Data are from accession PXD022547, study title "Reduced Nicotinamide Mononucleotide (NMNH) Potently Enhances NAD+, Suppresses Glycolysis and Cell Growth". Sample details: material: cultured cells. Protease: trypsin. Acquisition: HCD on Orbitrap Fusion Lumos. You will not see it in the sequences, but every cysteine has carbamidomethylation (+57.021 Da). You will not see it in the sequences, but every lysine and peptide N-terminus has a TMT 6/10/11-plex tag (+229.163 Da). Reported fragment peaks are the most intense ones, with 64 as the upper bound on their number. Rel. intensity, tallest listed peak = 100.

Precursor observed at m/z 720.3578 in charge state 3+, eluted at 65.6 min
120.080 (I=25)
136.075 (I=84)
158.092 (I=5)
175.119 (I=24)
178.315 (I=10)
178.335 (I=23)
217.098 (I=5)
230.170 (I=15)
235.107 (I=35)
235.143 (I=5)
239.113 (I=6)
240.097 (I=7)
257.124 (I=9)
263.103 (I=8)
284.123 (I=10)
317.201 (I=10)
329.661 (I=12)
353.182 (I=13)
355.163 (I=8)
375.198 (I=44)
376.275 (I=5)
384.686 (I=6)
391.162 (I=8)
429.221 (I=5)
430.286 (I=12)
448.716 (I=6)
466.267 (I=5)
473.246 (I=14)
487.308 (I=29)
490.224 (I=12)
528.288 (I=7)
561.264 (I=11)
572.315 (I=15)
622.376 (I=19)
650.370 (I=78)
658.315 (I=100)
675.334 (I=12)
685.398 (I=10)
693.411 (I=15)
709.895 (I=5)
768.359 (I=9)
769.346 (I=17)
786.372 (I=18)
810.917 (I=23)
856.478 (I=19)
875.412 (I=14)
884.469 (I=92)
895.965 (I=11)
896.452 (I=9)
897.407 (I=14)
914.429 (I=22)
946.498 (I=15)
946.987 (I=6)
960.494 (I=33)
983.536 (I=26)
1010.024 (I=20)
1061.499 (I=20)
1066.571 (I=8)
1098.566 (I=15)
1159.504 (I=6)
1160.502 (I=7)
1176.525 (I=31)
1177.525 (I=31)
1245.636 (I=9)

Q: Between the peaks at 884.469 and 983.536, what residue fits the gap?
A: Taking the difference yields 99.067, in agreement with valine (V), residue mass 99.068.

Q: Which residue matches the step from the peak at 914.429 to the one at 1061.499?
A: The spacing of 147.070 matches phenylalanine (F), whose residue mass is 147.068.

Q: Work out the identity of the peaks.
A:
imm(F): 120.080
imm(Y): 136.075
y1-NH3: 158.092
y1: 175.119
intact tag: 230.170
YA internal: 235.107
QQ internal: 257.124
N(+0.98)F internal: 263.103
PAD internal: 284.123
b1: 317.201
y6++: 329.661
PADA internal: 355.163
y3: 375.198
y7-H2O++: 384.686
N(+0.98)FQ internal: 391.162
b2: 430.286
y8-H2O++: 448.716
b3: 487.308
y4: 490.224
y5: 561.264
a4: 622.376
b4: 650.370
y6: 658.315
y7-H2O: 768.359
y7-NH3: 769.346
y7: 786.372
a6: 856.478
b6: 884.469
y8-NH3: 897.407
y8: 914.429
b7: 983.536
y9: 1061.499
b8: 1098.566
y10-NH3: 1159.504
y10-NH3 iso1: 1160.502
y10: 1176.525
y10 iso1: 1177.525
b9: 1245.636

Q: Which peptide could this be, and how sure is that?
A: SLGYAYVN(+0.98)FQQPADAER
Assignment confidence: secure, 99%
Other possibilities: none close

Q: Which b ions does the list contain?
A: b1, b2, b3, b4, b6, b7, b8 and b9.

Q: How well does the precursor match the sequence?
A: The calculated m/z equals 720.3584; accordingly, the error equals -0.8 ppm.

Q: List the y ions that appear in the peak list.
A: y1, y3, y4, y5, y6, y7, y8, y9 and y10.